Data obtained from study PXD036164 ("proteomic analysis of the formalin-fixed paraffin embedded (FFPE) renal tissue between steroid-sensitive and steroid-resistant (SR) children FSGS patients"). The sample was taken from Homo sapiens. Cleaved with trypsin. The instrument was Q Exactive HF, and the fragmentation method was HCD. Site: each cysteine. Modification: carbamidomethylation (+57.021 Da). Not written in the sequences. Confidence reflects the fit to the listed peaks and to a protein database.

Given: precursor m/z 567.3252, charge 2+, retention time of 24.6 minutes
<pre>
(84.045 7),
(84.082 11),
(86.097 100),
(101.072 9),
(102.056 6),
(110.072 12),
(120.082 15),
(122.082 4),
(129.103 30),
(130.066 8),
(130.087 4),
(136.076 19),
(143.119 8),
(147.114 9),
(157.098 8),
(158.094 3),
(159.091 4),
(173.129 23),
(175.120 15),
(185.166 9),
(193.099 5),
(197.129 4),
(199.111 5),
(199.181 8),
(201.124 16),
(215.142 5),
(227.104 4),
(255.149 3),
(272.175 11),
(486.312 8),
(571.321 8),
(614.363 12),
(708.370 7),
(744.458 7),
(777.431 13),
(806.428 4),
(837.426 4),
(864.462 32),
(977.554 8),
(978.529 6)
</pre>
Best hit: GVISYQTLPR
Reliability: 0.99
Modified residues: none | Elemental formula: C51H84N14O15 | Precursor error: +10.4 ppm | Matched intensity: 69% | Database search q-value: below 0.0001 | Organism: Homo sapiens | Precursor neutral mass: 1132.636 Da | Order taken from the database: G1-V2, T7-L8
Identified fragments: y1 175.120 | y2 272.175 | y4 486.312 | y5 614.363 | y6 777.431 | y7 864.462 | y8 977.554 | b2 157.098 | y1-NH3 158.094 | y2-NH3 255.149 | a2 129.103 | internal IS-CO 173.129 | internal TL-H2O 197.129 | internal IS 201.124 | internal TL 215.142 | Imm-Q-NH3 84.045 | Imm-L/I 86.097 | Imm-Q 101.072 | Imm-Y 136.076